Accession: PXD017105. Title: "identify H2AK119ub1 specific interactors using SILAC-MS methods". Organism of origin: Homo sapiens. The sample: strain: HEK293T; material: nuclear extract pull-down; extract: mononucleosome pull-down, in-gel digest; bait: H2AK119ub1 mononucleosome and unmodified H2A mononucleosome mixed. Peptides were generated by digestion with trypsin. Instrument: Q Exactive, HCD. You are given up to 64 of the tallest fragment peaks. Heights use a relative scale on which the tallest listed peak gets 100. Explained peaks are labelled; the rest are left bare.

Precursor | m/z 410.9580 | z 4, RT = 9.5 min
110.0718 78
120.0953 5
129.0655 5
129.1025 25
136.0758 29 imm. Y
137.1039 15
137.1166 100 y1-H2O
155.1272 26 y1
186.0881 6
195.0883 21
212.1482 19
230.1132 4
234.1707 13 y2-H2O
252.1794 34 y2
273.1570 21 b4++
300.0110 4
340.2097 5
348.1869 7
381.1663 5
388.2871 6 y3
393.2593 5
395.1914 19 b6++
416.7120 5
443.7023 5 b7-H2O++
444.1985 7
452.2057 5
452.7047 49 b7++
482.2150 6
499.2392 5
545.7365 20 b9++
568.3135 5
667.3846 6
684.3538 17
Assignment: R[Label:13C(6)15N(4)]PR[Label:13C(6)15N(4)]DEDDADYK[Label:13C(6)15N(2)]PK[Label:13C(6)15N(2)] (near certain, 99%)
Mods: a heavy SILAC label on R1, a heavy SILAC label on R3, a heavy SILAC label on K11 and a heavy SILAC label on K13
Formula: C43[13C]24H105N9[15N]12O25
Calculated monoisotopic mass: 1639.8040 Da
Precursor mass error: -0.7 ppm
Intensity explained: 55%
From protein: DNA topoisomerase 1 (TOP1, P11387)
Order not shown by the fragments: R1-D4, E5-D6, A8-D9